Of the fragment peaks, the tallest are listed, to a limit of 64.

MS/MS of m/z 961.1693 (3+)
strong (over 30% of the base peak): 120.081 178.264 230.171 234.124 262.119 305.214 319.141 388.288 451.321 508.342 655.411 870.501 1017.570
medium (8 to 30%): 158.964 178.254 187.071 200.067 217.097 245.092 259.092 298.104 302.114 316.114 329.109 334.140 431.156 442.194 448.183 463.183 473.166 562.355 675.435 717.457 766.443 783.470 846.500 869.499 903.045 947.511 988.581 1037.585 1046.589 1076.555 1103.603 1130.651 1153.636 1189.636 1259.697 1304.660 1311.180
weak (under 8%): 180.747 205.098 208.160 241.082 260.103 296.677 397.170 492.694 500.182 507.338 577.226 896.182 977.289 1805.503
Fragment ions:
120.08 → immonium F
187.07 → int GE
205.10 → int FG
234.12 → a2+
241.08 → int EE-H2O
245.09 → b2-NH3+
259.09 → int EE
262.12 → b2+
298.10 → int GEE-H2O
302.11 → b3-NH3+
305.21 → cleaved tag
316.11 → int GEE
319.14 → b3+
334.14 → int FGE
431.16 → b4-NH3+
448.18 → b4+
451.32 → y1+
463.18 → int FGEE
508.34 → y2+
562.36 → int K(+304.21)E
577.23 → b5+
655.41 → y3+
675.44 → int LK(+304.21)E
717.46 → int GNLK(+304.21)
766.44 → y4-NH3+
783.47 → y4+
846.50 → y9++
870.50 → y5+
903.05 → y10++
988.58 → y12++
1017.57 → y6+
1037.59 → y13-NH3++
1103.60 → y14++
1130.65 → y7+
1259.70 → y8+
Best match: NFGEEVDDGNLK(+304.21)ELFSQFGK(+304.21)
Chance of being right: 0.99
Modified residues: a TMTpro tag on K12 and a TMTpro tag on K20 | Formula: C117[13C]14H199N27[15N]4O41 | Calculated monoisotopic mass: 2880.4791 Da | Intensity explained: 69% | Cleavages seen: 16 of 19 | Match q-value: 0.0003 | From protein: Polyadenylate-binding protein (Pabpc4, Q6PHQ9) | Residues: 197-216

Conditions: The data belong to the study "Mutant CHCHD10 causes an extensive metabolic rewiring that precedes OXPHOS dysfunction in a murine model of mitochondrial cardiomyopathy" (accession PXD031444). The sample comes from Mus musculus. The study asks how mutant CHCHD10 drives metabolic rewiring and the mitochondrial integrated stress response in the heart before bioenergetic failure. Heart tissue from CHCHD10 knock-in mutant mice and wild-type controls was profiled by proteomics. Sample conditions: material: heart. The digest was prepared with trypsin. The spectra come from Orbitrap Fusion Lumos, and fragmentation was by HCD.